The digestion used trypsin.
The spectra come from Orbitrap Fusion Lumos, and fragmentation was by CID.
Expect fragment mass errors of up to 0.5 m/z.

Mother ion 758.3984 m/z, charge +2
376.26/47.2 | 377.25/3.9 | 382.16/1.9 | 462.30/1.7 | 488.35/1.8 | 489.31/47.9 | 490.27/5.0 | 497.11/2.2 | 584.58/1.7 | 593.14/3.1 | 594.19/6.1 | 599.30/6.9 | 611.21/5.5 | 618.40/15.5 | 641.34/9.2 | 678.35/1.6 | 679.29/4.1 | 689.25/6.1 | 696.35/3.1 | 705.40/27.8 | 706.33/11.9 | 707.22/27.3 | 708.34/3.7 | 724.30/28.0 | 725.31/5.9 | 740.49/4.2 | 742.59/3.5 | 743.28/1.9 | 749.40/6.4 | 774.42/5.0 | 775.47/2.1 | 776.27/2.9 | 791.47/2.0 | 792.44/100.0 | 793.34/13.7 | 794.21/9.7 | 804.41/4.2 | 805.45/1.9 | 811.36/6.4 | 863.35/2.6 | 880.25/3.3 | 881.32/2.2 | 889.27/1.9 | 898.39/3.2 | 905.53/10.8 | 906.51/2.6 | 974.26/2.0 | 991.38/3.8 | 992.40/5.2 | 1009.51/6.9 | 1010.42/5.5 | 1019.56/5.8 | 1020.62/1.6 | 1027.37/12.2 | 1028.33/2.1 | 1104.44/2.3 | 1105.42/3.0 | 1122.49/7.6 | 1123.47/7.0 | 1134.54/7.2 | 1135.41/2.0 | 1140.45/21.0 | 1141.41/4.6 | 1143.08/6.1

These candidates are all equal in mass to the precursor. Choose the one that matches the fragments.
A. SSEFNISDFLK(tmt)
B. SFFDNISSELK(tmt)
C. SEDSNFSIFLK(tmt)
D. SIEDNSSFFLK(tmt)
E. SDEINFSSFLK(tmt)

(B)
Count the b and y ions that match: 6 for A, 17 for B, 7 for C, 6 for D and 8 for E.

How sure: confident
Peak identities:
y1	376.26
y2	489.31
y3	618.40
y4	705.40
y5	792.44
y6	905.53
y7	1019.56
y8	1134.54
y9++	641.34
b3	382.16
b4	497.11
b5	611.21
b6	724.30
b7	811.36
b8	898.39
b9	1027.37
b10	1140.45
y5-H2O	774.42
b5-H2O	593.14
b5-NH3	594.19
b6-NH3	707.22
b10-H2O	1122.49
a6	696.35
parent-H2O++	749.40
y1 iso1	377.25
y2 iso1	490.27
b6-NH3 iso1	708.34
b6 iso1	725.31
y6 iso1	906.51
y7 iso1	1020.62
b9 iso1	1028.33
y8 iso1	1135.41
b10 iso1	1141.41